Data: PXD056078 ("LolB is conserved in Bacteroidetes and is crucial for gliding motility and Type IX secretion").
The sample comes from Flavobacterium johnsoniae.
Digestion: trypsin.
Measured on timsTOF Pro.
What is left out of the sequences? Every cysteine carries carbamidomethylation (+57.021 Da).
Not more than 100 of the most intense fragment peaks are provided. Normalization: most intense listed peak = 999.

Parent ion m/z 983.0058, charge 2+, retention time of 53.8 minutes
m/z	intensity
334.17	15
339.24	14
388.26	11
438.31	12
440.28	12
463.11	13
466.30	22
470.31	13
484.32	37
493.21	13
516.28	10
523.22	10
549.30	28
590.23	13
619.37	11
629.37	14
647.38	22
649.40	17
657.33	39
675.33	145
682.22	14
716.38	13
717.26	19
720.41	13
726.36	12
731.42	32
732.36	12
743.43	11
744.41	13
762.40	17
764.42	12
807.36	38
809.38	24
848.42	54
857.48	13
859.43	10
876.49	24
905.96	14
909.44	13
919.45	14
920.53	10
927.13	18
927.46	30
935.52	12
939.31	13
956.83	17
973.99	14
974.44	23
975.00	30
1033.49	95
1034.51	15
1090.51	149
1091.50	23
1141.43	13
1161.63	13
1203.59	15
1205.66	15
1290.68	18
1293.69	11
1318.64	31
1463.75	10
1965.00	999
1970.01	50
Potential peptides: {"VGLTLYDLGNIMN(+0.98)GDIQK": "95%"}
Modifications: deamidation on N13 | Elemental formula: C86H141N21O29S | Calculated mass: 1963.9925 Da | Mass error: +2.3 ppm | Matched intensity: 70% | Bond coverage: 9 of 17 | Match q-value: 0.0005 | Protein match: Peptide chain release factor 1 (prfA, A5FHI8) | Precursor neutral mass: 1963.997 Da | Residues whose order the peaks leave open: V1-L3, T4-L5, I11-M12, N13-D15, I16-K18
Assignments: y3 = 388.26; y6 = 675.33; y8 = 919.45; y9 = 1033.49; y10 = 1090.51; y11 = 1203.59; y12 = 1318.64; y15^2 = 848.42; b5 = 484.32; b6 = 647.38; b7 = 762.40; b12 = 1290.68; y6-18 = 657.33; y13-18^2 = 732.36; b5-18 = 466.30; b6-18 = 629.37; b8-18 = 857.48; precursor-18^2 = 973.99; precursor = 1965.00